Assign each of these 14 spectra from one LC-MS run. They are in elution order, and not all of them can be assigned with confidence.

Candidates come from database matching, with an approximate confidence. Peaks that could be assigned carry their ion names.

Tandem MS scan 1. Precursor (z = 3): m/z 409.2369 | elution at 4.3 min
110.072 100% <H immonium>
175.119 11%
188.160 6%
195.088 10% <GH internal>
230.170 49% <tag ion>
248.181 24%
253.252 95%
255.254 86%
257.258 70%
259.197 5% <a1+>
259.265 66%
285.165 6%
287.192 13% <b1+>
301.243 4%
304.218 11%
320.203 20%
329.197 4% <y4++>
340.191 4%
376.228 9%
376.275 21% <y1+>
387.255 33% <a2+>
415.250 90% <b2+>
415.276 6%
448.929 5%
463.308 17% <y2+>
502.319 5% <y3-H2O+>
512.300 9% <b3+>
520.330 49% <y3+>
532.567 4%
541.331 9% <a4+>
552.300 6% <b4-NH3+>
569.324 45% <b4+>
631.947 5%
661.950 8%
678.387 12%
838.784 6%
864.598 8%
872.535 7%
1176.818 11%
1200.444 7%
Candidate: (tmt)-GQPGHGSK(tmt)
Estimated confidence: highly likely, 90%
Modified residues: a TMT 6/10/11-plex tag on the N-terminus and a TMT 6/10/11-plex tag on K8; Monoisotopic mass: 1224.6981 Da; Precursor error: -7.5 ppm; Bonds covered: 7 of 7

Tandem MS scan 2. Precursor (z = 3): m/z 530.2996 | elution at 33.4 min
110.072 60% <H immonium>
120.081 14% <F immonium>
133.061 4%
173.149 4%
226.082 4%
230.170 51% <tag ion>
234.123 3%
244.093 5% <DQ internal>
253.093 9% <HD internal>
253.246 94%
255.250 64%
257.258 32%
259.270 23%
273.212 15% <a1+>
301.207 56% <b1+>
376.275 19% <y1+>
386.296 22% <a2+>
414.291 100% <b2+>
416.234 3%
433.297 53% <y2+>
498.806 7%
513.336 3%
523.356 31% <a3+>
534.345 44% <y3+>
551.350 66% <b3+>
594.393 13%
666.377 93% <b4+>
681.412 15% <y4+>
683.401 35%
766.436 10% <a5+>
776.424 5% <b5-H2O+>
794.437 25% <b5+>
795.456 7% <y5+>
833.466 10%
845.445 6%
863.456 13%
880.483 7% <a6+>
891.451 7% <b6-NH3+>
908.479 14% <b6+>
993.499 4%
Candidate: (tmt)-AIHDQNFTGK(tmt)
Estimated confidence: almost certain, 99%
Modified residues: a TMT 6/10/11-plex tag on the N-terminus and a TMT 6/10/11-plex tag on K10; Monoisotopic mass: 1587.8775 Da; Precursor error: -0.3 ppm; Bonds covered: 9 of 9

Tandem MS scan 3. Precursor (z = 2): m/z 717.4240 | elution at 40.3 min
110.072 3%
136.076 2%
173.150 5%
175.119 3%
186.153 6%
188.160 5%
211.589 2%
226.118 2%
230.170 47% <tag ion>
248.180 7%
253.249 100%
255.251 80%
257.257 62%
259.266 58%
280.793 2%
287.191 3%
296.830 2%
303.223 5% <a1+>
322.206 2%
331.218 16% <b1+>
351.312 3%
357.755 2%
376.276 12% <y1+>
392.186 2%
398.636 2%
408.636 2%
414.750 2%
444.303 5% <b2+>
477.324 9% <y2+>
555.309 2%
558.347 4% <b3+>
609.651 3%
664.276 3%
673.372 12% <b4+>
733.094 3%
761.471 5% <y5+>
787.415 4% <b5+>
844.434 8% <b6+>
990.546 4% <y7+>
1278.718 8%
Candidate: (tmt)-TLNDNGITK(tmt)
Estimated confidence: almost certain, 99%
Modified residues: a TMT 6/10/11-plex tag on the N-terminus and a TMT 6/10/11-plex tag on K9; Monoisotopic mass: 1432.8291 Da; Precursor error: +3.0 ppm; Bonds covered: 8 of 8

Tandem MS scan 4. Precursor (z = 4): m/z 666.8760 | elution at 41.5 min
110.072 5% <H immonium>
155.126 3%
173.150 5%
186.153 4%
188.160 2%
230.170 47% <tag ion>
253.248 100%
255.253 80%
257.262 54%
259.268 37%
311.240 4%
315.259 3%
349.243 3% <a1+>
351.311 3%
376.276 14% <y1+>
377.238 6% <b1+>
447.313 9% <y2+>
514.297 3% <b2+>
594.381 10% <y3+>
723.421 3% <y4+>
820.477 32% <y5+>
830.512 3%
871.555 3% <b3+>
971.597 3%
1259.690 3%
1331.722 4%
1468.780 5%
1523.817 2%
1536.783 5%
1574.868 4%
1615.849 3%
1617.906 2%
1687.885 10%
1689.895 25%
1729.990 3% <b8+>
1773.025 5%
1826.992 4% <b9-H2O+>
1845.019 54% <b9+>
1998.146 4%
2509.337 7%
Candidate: (tmt)-FHK(tmt)EEEK(tmt)NDPEFAK(tmt)
Estimated confidence: almost certain, 99%
Modified residues: a TMT 6/10/11-plex tag on the N-terminus, a TMT 6/10/11-plex tag on K3, a TMT 6/10/11-plex tag on K7 and a TMT 6/10/11-plex tag on K14; Monoisotopic mass: 2663.4730 Da; Precursor error: +0.7 ppm; Bonds covered: 9 of 13

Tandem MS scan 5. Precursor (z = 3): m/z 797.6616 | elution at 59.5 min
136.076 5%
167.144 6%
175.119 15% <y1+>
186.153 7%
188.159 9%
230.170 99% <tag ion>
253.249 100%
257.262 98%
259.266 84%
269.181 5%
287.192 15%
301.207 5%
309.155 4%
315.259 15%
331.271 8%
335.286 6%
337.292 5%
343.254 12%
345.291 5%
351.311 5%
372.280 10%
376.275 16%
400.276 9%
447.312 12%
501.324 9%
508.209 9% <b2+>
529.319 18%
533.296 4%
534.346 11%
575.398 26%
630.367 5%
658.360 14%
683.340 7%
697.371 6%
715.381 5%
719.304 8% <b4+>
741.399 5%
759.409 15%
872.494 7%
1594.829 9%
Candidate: [+229.1629]-EC[+45.9877]PNAEC[+45.9877]GAGTFMANHFDR
Estimated confidence: about even, 60%

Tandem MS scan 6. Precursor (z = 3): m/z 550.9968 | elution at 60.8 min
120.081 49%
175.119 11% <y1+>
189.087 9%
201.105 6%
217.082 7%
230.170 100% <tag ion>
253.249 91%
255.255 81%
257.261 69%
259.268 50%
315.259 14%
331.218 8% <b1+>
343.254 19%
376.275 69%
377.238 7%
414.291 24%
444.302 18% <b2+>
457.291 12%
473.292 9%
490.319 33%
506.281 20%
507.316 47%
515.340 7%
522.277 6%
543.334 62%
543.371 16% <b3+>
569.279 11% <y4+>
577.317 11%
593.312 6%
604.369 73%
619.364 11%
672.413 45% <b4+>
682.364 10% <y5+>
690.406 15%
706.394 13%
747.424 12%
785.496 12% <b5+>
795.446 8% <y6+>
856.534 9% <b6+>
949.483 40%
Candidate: (tmt)-TLVELALIEQHR
Estimated confidence: highly likely, 90%
Modified residues: a TMT 6/10/11-plex tag on the N-terminus; Monoisotopic mass: 1649.9667 Da; Precursor error: +1.1 ppm; Bonds covered: 9 of 11

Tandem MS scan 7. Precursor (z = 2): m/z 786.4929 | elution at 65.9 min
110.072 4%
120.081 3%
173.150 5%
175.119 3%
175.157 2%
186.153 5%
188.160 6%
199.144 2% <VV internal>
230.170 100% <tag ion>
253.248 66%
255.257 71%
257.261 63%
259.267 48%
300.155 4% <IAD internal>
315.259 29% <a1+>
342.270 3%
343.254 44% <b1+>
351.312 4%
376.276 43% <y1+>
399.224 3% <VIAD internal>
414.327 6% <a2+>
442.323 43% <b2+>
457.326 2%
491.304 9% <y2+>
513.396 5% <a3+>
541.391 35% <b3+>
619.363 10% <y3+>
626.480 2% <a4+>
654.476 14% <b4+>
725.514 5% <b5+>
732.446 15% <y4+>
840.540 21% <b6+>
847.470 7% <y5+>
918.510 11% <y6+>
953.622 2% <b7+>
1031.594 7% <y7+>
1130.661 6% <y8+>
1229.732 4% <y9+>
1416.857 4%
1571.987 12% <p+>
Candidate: (tmt)-IVVIADIQDK(tmt)
Estimated confidence: almost certain, 99%
Modified residues: a TMT 6/10/11-plex tag on the N-terminus and a TMT 6/10/11-plex tag on K10; Monoisotopic mass: 1570.9700 Da; Precursor error: +0.8 ppm; Bonds covered: 9 of 9

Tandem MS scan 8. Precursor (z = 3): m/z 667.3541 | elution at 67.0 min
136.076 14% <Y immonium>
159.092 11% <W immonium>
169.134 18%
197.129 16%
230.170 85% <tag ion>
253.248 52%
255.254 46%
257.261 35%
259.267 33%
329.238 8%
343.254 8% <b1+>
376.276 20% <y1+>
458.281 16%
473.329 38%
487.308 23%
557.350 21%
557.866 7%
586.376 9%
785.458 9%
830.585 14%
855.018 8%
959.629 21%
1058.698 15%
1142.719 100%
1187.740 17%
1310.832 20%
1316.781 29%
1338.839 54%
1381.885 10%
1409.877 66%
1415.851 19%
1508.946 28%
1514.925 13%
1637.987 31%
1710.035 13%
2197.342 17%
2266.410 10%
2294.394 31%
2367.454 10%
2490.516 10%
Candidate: (tmt)-LPLEESYWETM(ox)K(tmt)
Estimated confidence: about even, 60%
Probable co-eluting peptide: (tmt)-VEVVEK(tmt)PVAVEAVEK(tmt)PVVVEEVEK(tmt)PK(tmt), charge 6, m/z 668.25; its peaks: b2+ 458.281, y2+ 473.329, b3+ 557.350, b5+ 785.458, y3+ 830.585, y4+ 959.629, y5+ 1058.698, b6+ 1142.719, y6+ 1187.740, y7+ 1316.781, b8+ 1338.839, b9+ 1409.877, y8+ 1415.851, b10+ 1508.946, y9+ 1514.925, b11+ 1637.987, y13+ 2197.342, b15+ 2294.394, y15+ 2367.454, b17+ 2490.516

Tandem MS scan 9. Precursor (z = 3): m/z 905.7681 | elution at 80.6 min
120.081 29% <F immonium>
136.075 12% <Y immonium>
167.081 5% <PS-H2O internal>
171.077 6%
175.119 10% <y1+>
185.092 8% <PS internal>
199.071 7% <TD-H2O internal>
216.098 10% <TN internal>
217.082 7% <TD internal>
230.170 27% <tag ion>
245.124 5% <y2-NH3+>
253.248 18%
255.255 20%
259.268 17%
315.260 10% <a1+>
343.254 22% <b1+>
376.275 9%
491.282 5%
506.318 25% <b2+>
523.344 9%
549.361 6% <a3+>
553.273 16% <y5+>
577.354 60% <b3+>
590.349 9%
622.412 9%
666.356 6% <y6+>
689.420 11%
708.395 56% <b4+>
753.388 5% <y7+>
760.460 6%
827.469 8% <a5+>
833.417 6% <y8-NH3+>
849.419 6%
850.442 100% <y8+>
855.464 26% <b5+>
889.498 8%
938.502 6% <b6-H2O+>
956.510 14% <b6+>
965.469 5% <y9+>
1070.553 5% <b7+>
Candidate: (tmt)-IYAMFTNTDESTFDPSIGAYSR
Estimated confidence: almost certain, 99%
Modified residues: a TMT 6/10/11-plex tag on the N-terminus; Monoisotopic mass: 2714.2737 Da; Precursor error: +3.2 ppm; Bonds covered: 13 of 21

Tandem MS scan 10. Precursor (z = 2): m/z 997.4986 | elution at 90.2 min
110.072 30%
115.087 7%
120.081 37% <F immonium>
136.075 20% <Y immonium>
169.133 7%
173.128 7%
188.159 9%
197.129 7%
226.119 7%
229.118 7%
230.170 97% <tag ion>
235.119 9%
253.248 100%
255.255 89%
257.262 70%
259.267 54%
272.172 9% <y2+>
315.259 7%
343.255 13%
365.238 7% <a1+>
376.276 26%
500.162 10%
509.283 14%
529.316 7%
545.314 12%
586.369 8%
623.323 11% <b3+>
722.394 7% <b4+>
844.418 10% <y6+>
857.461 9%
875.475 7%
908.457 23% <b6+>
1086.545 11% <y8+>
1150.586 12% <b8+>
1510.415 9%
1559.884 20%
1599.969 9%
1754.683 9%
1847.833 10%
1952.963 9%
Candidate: (tmt)-YTEVADLEFFMFPR
Estimated confidence: highly likely, 90%
Modified residues: a TMT 6/10/11-plex tag on the N-terminus; Monoisotopic mass: 1992.9858 Da; Precursor error: -1.6 ppm; Bonds covered: 5 of 13

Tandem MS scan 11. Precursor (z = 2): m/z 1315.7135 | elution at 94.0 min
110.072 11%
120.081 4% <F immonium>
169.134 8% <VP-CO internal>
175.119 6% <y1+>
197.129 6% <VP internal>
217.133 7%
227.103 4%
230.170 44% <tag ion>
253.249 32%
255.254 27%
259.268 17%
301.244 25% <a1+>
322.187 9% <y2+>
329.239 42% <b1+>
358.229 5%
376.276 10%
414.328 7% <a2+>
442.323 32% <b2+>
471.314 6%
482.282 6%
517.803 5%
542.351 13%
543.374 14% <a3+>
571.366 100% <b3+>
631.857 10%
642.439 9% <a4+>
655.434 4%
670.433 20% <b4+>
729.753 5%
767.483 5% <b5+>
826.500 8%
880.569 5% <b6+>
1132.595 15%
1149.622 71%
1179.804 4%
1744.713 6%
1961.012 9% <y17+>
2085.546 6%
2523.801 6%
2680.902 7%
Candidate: (tmt)-VIEVPLPFPVSSNEEIVTEFR
Estimated confidence: highly likely, 90%
Modified residues: a TMT 6/10/11-plex tag on the N-terminus; Monoisotopic mass: 2629.4206 Da; Precursor error: -3.1 ppm; Bonds covered: 8 of 20

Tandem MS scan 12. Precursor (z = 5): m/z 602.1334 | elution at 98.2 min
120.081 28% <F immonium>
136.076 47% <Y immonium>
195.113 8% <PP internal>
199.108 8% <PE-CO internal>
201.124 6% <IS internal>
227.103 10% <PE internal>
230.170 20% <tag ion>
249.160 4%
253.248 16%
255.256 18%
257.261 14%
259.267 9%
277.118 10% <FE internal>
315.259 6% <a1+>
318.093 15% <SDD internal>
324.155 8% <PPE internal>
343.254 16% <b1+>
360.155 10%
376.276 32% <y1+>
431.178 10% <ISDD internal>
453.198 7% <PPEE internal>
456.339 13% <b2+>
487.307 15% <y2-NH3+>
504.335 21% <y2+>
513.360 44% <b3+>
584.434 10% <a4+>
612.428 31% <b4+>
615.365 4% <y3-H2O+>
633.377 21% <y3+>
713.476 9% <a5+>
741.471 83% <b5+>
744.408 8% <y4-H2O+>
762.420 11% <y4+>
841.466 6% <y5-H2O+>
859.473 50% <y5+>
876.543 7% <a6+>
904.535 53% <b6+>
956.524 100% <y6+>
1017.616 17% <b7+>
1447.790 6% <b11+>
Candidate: (tmt)-LIGVEYIISDDIFETLPPEEQK(tmt)
Estimated confidence: almost certain, 99%
Modified residues: a TMT 6/10/11-plex tag on the N-terminus and a TMT 6/10/11-plex tag on K22; Monoisotopic mass: 3005.6255 Da; Precursor error: +1.7 ppm; Bonds covered: 14 of 21

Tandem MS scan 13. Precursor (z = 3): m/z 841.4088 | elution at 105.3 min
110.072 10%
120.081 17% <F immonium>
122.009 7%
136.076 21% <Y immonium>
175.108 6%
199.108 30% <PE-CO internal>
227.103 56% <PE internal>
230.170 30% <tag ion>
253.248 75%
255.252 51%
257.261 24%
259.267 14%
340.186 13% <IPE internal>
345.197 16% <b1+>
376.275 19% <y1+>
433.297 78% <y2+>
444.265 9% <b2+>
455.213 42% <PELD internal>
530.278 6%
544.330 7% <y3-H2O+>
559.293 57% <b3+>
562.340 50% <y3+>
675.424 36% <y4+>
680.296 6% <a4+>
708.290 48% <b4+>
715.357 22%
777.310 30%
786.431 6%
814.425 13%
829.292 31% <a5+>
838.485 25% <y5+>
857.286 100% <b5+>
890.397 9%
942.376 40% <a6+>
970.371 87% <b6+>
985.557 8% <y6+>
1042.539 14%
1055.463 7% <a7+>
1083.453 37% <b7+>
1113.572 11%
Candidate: [+229.1629]-DVDC[+45.9877]C[+45.9877]LIPELDFYLEGK[+229.1629]
Estimated confidence: highly likely, 90%

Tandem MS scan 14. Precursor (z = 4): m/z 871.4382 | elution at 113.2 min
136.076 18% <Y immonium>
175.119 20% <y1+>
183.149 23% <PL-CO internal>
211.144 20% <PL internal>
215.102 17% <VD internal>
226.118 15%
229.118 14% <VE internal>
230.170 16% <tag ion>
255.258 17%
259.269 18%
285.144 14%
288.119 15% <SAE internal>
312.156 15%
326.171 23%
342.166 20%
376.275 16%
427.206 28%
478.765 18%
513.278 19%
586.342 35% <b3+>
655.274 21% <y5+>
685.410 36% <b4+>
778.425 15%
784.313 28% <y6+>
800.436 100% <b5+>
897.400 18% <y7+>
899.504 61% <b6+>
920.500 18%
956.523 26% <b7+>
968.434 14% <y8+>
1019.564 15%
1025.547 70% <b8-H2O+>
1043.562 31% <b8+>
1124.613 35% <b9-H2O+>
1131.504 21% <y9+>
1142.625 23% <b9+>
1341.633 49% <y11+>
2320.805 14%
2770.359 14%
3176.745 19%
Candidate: [+229.1629]-DQIVDVGSVVEAVSAEAGDAPLYAIESLC[+45.9877]MR
Estimated confidence: highly likely, 90%

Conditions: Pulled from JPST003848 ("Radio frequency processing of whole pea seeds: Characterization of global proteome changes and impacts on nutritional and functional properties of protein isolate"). Source species: Lathyrus oleraceus subsp. oleraceus. Conditions of this sample: material: seed protein isolate. Protein cleavage by trypsin. MS/MS acquired on Q Exactive.